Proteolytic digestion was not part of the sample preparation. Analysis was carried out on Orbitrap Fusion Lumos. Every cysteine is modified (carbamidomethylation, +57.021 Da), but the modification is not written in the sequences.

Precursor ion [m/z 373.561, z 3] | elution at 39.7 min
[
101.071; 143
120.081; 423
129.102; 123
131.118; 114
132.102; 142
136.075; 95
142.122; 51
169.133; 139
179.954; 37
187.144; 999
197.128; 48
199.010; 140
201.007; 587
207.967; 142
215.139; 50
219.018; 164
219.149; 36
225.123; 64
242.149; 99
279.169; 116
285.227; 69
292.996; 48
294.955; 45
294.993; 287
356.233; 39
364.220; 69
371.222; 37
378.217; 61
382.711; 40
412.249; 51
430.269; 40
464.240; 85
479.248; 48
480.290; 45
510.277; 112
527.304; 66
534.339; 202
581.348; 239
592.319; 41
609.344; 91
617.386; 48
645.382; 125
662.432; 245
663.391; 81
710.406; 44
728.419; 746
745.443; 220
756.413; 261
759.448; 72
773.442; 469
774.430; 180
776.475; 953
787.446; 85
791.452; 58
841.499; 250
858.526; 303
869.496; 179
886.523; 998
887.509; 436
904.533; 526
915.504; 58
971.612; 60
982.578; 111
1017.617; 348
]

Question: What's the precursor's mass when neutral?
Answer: Using (m/z − 1.00728) × 3, the mass is 1117.661 Da.

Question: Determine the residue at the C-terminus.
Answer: Leucine or isoleucine (L/I)

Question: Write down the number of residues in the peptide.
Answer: Length: 9 residues.

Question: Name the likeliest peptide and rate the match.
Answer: TLQNKRVFL
Match confidence: confident, 99%

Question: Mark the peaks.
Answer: a2 187.144, y6 776.475, y7 904.533, y7-NH3 887.509, F immonium 120.081, y8 1017.617, y5 662.432, y4 534.339, Q immonium 101.071, y1 132.102, y2 279.169, y6-NH3 759.448, int QNKR 527.304, b2 215.139, b2-H2O 197.128, b6++ 371.222